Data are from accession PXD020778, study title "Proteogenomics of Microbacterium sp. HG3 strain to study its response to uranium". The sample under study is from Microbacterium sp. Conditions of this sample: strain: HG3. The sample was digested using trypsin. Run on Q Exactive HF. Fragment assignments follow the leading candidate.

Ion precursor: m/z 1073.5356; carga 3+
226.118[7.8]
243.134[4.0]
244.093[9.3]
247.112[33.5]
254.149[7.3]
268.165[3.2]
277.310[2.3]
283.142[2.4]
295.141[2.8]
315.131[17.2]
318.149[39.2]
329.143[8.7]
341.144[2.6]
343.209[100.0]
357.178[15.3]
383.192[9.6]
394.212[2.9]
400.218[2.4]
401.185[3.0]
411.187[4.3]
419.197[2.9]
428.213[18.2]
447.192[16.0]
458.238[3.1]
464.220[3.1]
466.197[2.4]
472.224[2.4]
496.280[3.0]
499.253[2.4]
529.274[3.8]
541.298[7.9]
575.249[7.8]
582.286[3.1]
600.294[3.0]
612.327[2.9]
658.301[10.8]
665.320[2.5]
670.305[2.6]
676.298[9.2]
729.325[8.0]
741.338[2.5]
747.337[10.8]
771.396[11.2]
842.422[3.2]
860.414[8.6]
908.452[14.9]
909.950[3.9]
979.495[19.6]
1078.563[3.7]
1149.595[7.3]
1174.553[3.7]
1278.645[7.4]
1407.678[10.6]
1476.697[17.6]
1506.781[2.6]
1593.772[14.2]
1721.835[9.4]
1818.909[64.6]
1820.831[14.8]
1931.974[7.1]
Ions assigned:
343.209  y3
458.238  y4
529.274  y5
771.396  y7
908.452  y8
979.495  y9
1078.563  y10
1149.595  y11
1278.645  y12
1407.678  y13
1506.781  y14
1593.772  y15
1721.835  y17
1818.909  y18
909.950  y18²⁺
1931.974  y19
247.112  b2
318.149  b3
447.192  b4
575.249  b5
676.298  b6
747.337  b7
860.414  b8
1174.553  b11
254.149  b3-CH4SO
383.192  b4-CH4SO
729.325  b7-H2O
842.422  b8-H2O
419.197  a4
226.118  int. PGA
243.134  int. EI
244.093  int. NE
268.165  int. LPG
315.131  int. ANE
329.143  int. AEQ
357.178  int. NEI
428.213  int. VAEQ
Proposed sequence: M(ox)VAEQTAIANEILPGASVEEAVAHLEADPAR
Est. probability: 99%
Elemental formula: C137H224N38O49S | Calculated monoisotopic mass: 3217.5925 Da | Mass error: -2.3 ppm | Share of listed intensity explained: 84% | Bonds covered: 23 of 30 | Measured neutral mass: 3217.585 Da | Stretches of unproven order: M1-V2, A9-E11, G15-A16, L25-E26, P29-R31